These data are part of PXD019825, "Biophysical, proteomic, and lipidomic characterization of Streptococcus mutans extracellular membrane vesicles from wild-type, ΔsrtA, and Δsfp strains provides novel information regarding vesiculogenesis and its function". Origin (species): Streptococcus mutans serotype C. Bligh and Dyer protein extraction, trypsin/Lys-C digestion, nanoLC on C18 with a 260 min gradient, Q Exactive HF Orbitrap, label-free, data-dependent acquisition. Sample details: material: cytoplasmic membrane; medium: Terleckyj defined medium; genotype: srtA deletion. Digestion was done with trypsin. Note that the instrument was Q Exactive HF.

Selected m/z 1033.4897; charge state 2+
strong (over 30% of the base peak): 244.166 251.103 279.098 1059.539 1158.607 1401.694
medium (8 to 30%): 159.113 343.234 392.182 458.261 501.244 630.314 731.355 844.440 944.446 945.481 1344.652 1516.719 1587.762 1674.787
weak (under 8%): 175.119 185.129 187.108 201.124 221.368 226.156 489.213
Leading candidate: DYISAN(deam)GWVNTLTGDDVPK (secure, 99%)
PTMs: deamidation on N6; Monoisotopic mass: 2064.9640 Da; Error: +0.4 ppm; Bond coverage: 14 of 18; Protein's organism: Streptococcus mutans; Observed mass: 2064.965 Da; Residues the ladder does not order: D1-Y2, G7-W8, G14-D15, P18-K19
Explained peaks: 279.098 = b2 | 251.103 = a2 | 244.166 = y2 | 1059.539 = y10 | 1158.607 = y11 | 1401.694 = y13 | 731.355 = y7 | 1674.787 = y16 | 630.314 = y6 | 392.182 = b3 | 1587.762 = y15 | 1516.719 = y14 | 945.481 = y9 | 343.234 = y3 | 844.440 = y8 | 458.261 = y4 | 501.244 = int. WVNT | 226.156 = y2-H2O | 201.124 = int. IS